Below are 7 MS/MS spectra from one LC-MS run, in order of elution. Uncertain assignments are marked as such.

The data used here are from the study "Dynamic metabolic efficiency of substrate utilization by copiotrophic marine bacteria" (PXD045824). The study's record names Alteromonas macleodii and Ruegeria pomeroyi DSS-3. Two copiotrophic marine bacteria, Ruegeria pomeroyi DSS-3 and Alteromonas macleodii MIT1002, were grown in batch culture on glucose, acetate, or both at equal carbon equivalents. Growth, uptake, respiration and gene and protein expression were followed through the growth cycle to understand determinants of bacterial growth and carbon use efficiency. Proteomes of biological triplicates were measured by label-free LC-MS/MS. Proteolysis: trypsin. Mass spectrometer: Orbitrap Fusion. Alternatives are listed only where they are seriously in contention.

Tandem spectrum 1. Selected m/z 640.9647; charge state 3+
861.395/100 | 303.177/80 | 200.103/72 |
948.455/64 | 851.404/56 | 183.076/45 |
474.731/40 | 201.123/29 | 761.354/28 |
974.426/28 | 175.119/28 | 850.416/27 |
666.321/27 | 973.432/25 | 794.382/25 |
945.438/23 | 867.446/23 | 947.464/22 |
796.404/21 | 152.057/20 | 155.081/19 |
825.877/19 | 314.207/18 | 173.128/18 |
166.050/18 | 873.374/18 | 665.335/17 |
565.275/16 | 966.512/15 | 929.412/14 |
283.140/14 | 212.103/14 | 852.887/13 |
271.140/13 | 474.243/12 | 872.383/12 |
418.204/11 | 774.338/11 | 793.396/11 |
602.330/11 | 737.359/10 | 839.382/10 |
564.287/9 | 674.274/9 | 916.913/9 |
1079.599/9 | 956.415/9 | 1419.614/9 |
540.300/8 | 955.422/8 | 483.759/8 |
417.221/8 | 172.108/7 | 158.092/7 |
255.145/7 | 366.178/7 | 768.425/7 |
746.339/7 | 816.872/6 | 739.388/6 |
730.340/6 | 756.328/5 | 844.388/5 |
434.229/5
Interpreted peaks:
y1 +R 175.12
y3 +GA 303.18
y4 +N[Deamidated] 418.20
y5 +F 565.28
y5(2+) 283.14
y6 +T 666.32
y7 +A 737.36
y8 +G 794.38
y9 +G 851.40
y10 +P 948.46
y10(2+) 474.73
y15(2+) 761.35
y16(2+) +E 825.88
y17(2+) +A 861.40
b2 +AQ 200.10
b3 +A 271.14
b8 872.38
b9 +T 973.43
y1-17 158.09
y16-18(2+) 816.87
y17-17(2+) 852.89
y18-17(2+) 916.91
b2-17 183.08
b9-18 955.42
b9-17 956.42
a2 172.11
a8 844.39
a9 945.44
internal PG 155.08
internal PGG 212.10
Best match: AQAESRDNTPGGATFN[Deamidated]GAR [0.99]

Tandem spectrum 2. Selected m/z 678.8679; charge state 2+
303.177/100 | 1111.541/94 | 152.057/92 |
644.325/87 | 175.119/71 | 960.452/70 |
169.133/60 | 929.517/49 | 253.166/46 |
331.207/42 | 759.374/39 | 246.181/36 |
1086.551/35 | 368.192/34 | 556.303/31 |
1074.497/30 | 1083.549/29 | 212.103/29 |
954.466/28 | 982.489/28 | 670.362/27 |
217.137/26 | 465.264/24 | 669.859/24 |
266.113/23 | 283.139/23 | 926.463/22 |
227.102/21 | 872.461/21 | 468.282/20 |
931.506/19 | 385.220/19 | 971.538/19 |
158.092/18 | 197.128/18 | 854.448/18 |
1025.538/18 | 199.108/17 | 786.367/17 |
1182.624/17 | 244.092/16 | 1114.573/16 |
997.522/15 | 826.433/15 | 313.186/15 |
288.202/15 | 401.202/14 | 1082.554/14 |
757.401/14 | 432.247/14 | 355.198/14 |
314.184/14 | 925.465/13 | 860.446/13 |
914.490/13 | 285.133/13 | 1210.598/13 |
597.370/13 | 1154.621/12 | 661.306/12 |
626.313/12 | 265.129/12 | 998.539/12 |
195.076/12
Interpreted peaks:
y1 +R 175.12
y3 +GV 331.21
y7 759.37
y8 +L 872.46
y9 +V 971.54
y10 +D 1086.55
b3 +LRD 385.22
b5 +VL 597.37
b9 1025.54
b10 +G 1082.55
y1-17 158.09
y3-17 314.18
y8-18 854.45
b2-17 253.17
b3-17 368.19
precursor-17(2+) 669.86
precursor-17(2+) iso1 670.36
b10 iso1 1083.55
Best match: LRDVLGNQEGVR with an M+1 precursor [0.90]

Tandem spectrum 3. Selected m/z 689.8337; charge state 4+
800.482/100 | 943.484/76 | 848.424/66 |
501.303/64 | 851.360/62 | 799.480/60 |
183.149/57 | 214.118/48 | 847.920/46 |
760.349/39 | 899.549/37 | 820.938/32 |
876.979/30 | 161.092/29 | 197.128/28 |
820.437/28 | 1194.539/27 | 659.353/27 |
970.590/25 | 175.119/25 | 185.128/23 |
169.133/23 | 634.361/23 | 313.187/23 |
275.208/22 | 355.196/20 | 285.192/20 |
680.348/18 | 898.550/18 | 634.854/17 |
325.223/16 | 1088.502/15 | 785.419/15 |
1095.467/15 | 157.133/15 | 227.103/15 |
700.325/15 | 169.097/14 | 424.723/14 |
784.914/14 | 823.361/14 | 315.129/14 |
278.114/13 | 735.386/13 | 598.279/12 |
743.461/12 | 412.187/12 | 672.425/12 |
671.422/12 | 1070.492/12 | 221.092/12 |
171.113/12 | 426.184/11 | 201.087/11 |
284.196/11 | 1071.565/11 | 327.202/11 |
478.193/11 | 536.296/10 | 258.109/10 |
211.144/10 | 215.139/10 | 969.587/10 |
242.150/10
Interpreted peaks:
y2 +KK 275.21
y4 +PE 501.30
y12(2+) 700.33
y15(2+) +PVV 847.92
b6 851.36
b6(2+) 426.18
y4-18(2+) 242.15
a6 823.36
y15(2+) iso1 848.42
Best match: QRYWGC[Carbamidomethyl]PIPVVHC[Carbamidomethyl]DAC[Carbamidomethyl]GVVPEKK with an M+1 precursor [0.60]; or something unlisted [0.40]

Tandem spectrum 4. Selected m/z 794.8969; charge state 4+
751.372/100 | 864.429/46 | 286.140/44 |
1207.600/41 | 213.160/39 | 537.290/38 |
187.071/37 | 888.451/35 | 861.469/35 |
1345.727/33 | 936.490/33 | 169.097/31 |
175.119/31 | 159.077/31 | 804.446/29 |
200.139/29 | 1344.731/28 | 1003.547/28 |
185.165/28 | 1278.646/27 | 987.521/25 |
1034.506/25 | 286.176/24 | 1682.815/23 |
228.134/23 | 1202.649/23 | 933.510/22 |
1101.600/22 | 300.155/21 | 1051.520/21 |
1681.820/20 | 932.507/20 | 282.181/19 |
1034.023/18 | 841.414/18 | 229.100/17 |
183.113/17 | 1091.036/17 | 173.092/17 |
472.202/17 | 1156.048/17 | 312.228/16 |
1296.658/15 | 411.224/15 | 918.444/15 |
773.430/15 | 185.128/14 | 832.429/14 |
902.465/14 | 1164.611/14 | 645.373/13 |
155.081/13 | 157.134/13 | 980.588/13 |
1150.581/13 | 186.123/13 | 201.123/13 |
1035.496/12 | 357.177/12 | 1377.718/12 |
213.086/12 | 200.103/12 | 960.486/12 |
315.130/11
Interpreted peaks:
y1 +R 175.12
y6 751.37
y8 +GK 936.49
y9 +D 1051.52
y10 +L 1164.61
y15 1681.82
y15(2+) 841.41
y20(2+) 1091.04
y24(3+) 864.43
b2 +DA 187.07
b3 +I 300.16
b4 +G 357.18
b5 +D 472.20
a2 159.08
internal LPA 282.18
internal IGD 286.14
internal PALE 411.22
y15 iso1 1682.82
Best match: DAIGDLPALENGEAKPDAAYLDGKPTSYQR with an M+1 precursor [0.80]; or DAIGDLPALEN[Deamidated]GEAKPDAAYLDGKPTSYQR [0.05]

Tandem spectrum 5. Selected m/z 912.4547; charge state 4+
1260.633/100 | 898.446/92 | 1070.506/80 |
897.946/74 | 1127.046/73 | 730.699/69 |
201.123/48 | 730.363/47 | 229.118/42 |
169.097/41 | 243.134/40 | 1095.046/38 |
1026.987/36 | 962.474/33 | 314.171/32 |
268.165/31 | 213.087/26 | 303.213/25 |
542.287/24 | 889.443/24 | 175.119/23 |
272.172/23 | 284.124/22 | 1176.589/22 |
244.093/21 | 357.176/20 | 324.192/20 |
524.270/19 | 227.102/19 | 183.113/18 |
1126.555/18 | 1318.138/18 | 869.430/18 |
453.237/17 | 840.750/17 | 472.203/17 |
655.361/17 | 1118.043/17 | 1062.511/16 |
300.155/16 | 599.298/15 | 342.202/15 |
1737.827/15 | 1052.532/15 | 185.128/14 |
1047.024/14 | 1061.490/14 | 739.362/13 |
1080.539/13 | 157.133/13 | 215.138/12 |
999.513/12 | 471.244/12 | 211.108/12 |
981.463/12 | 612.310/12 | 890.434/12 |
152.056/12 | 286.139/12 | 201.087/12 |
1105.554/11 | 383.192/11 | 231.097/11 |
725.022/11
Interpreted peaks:
y2 +RK 303.21
y16(2+) 897.95
y17(2+) +E 962.47
y18(2+) +E 1026.99
y19(2+) +S 1070.51
y20(2+) +L 1127.05
y21(2+) +V 1176.59
y23(2+) +PA 1260.63
y23(3+) 840.75
y24(2+) +D 1318.14
b2 +EV 229.12
b3 +L 342.20
b4 +E 471.24
b5 +A 542.29
b6 +L 655.36
b9 +GDA 898.45
b11 +LD 1126.56
y16-17(2+) 889.44
y19-18(2+) 1061.49
y20-18(2+) 1118.04
b2-18 211.11
b3-18 324.19
b4-18 453.24
b5-18 524.27
a2 201.12
internal AL-28 157.13
internal PA 169.10
internal AL 185.13
internal EA 201.09
internal DP 213.09
internal LE-28 215.14
internal EP 227.10
internal LE 243.13
internal GDA 244.09
internal PAV 268.17
internal DPA 284.12
internal LGD 286.14
internal DAL 300.16
internal LEA 314.17
internal ALGD 357.18
internal DPAV 383.19
Best match: EVLEALGDALDPAVLSEEPVSAHTSSPDRQNDRK with an M+1 precursor [0.90]

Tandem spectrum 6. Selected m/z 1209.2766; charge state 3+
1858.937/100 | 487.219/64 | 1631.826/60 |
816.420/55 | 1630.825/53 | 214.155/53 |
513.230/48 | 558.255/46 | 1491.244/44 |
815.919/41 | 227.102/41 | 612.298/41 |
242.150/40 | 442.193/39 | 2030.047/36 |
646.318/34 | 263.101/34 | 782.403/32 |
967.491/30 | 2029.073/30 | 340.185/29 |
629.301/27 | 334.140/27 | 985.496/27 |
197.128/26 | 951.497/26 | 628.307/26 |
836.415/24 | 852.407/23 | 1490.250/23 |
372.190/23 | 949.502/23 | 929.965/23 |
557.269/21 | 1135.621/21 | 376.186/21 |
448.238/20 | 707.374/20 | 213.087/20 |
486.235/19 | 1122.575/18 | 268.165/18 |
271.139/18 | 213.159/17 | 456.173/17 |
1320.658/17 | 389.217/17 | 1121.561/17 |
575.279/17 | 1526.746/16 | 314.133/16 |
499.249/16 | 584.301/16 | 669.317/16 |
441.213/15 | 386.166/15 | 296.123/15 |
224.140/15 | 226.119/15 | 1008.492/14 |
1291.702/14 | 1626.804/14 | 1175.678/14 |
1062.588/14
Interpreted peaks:
y4 448.24
y6 +MK 707.37
y7 +E 836.42
y8 +L 949.50
y9 +I 1062.59
y10 +L 1175.68
y14 1630.83
y14(2+) 815.92
y16 +PM 1858.94
y16(2+) 929.97
y24(2+) 1320.66
y27(2+) +PEI 1490.25
b2 +QL 242.15
b3 +F 389.22
b5 +DA 575.28
b6 +A 646.32
b9 +PEI 985.50
b2-18 224.14
b3-17 372.19
b4-18 486.24
b4-17 487.22
b5-18 557.27
b5-17 558.26
b6-18 628.31
b6-17 629.30
b9-18 967.49
a2 214.16
internal PD 213.09
internal PQ 226.12
internal PE 227.10
internal FD 263.10
internal GLP 268.17
internal PDT-18 296.12
internal PDT 314.13
internal FDA 334.14
internal PEI 340.19
internal LFD 376.19
internal PDTQ 442.19
internal PQDD 456.17
internal PDTQA 513.23
internal PDTQAV 612.30
y14(2+) iso1 816.42
y14 iso1 1631.83
Best match: QLFDAAPEIPDTQAVGLPMPQDDLILEMKDVSK with an M+1 precursor [0.90]

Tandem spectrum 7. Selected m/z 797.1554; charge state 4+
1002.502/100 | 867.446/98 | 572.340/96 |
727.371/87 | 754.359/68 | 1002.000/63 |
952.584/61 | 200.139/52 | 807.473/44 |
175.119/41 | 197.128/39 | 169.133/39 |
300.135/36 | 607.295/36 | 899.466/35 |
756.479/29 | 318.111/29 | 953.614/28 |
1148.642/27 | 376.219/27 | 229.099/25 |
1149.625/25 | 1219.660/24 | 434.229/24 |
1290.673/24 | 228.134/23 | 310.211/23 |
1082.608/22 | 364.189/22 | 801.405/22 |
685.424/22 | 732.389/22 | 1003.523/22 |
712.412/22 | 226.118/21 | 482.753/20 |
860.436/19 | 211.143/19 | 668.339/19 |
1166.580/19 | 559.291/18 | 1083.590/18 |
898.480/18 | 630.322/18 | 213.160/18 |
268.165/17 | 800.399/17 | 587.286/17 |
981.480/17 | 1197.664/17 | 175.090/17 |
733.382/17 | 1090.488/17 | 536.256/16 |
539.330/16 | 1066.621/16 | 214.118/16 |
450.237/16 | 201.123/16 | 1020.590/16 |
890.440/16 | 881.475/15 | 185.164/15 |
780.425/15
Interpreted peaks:
y3 +TQK 376.22
y5 +PV 572.34
y6 +L 685.42
y9 +PVA 952.58
y10 +N 1066.62
y11 +M 1197.66
b5 536.26
b6 +A 607.30
b7 +F 754.36
b8 +L 867.45
b8(2+) 434.23
b9(2+) +P 482.75
b11 +MA 1166.58
internal PVA 268.17
internal PMA 300.14
internal LPV 310.21
Best match: HGINNAFLPMAMGAGMTSAIMNPVALPVTQK with an M+3 precursor [0.90]